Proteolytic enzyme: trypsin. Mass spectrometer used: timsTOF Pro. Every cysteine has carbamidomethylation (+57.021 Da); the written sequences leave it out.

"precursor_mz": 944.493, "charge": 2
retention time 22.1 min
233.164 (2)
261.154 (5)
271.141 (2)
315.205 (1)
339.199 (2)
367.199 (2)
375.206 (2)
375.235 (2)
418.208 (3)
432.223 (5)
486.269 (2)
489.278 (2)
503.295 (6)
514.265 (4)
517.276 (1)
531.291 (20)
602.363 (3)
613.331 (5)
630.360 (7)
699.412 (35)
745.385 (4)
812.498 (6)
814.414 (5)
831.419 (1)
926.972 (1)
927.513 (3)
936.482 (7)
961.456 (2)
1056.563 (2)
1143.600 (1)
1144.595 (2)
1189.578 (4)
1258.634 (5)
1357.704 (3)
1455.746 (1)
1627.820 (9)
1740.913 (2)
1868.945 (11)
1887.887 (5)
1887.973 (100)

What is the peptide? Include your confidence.
FLNGVVDSEDLPLNISR
Chance of being right: 99%

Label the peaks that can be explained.
a_2	233.164
int(NGV)	271.141
b_3	375.206
y_3	375.235
b_4	432.223
y_4	489.278
a_5	503.295
b_5-NH3	514.265
b_5	531.291
y_5	602.363
b_6-NH3	613.331
b_6	630.360
y_6	699.412
b_7	745.385
y_7	812.498
y_15²⁺	814.414
y_8	927.513
b_9	961.456
y_9	1056.563
y_10	1143.600
b_11	1189.578
y_11	1258.634
y_12	1357.704
y_15	1627.820
y_16	1740.913
precursor	1887.973

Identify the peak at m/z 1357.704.
The peak at m/z 1357.704 is y_12: the last 12 residues (VDSEDLPLNISR), charge 1+.

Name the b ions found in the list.
b3, b4, b5, b6, b7, b9 and b11.

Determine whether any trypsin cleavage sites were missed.
None were missed.